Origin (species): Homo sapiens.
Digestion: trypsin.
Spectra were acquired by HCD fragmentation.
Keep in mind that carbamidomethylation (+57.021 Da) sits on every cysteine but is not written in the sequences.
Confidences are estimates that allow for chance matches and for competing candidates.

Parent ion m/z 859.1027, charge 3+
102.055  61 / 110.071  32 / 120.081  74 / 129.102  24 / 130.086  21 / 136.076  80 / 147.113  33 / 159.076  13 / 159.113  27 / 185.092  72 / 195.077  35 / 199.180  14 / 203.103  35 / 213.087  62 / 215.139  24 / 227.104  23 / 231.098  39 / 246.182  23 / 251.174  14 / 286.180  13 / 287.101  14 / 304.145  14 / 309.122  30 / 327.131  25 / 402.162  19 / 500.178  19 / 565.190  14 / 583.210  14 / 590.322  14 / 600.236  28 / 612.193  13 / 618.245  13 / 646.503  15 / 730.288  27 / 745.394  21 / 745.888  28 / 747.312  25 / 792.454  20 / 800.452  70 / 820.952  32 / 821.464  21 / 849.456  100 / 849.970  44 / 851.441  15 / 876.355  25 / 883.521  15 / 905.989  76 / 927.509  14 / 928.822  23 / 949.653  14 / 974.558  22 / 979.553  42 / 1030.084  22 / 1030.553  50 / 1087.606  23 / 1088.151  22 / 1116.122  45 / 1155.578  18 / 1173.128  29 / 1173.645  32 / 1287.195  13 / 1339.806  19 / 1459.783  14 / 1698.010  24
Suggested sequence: [+42.0106]-STNGDTFLGGEDFDQALLRHIVK - 0.90
Modifications: acetylation on the N-terminus
Calculated monoisotopic mass: 2574.2714 Da
Mass error: +5.8 ppm
Cleavages seen: 9 of 22
Protein match: Stress-70 protein, mitochondrial (HSPA9, P38646)
Location: 266-288
Taxon: Homo sapiens
Fragment annotation:
102.055  61 (a1) / 110.071  32 (imm. H) / 120.081  74 (imm. F) / 129.102  24 (y1-H2O) / 130.086  21 (y1-NH3) / 136.076  80 (none) / 147.113  33 (y1) / 159.076  13 (none) / 159.113  27 (none) / 185.092  72 (none) / 195.077  35 (none) / 199.180  14 (none) / 203.103  35 (a2) / 213.087  62 (b2-H2O) / 215.139  24 (none) / 227.104  23 (none) / 231.098  39 (b2) / 246.182  23 (y2) / 251.174  14 (none) / 286.180  13 (none) / 287.101  14 (internal NGD) / 304.145  14 (none) / 309.122  30 (none) / 327.131  25 (b3-H2O) / 402.162  19 (b4) / 500.178  19 (none) / 565.190  14 (none) / 583.210  14 (none) / 590.322  14 (none) / 600.236  28 (b6-H2O) / 612.193  13 (none) / 618.245  13 (b6) / 646.503  15 (none) / 730.288  27 (none) / 745.394  21 (none) / 745.888  28 (none) / 747.312  25 (none) / 792.454  20 (none) / 800.452  70 (none) / 820.952  32 (y14++) / 821.464  21 (none) / 849.456  100 (y15++) / 849.970  44 (none) / 851.441  15 (none) / 876.355  25 (none) / 883.521  15 (none) / 905.989  76 (y16++) / 927.509  14 (none) / 928.822  23 (none) / 949.653  14 (none) / 974.558  22 (none) / 979.553  42 (none) / 1030.084  22 (none) / 1030.553  50 (none) / 1087.606  23 (none) / 1088.151  22 (none) / 1116.122  45 (none) / 1155.578  18 (none) / 1173.128  29 (none) / 1173.645  32 (none) / 1287.195  13 (none) / 1339.806  19 (y11) / 1459.783  14 (none) / 1698.010  24 (none)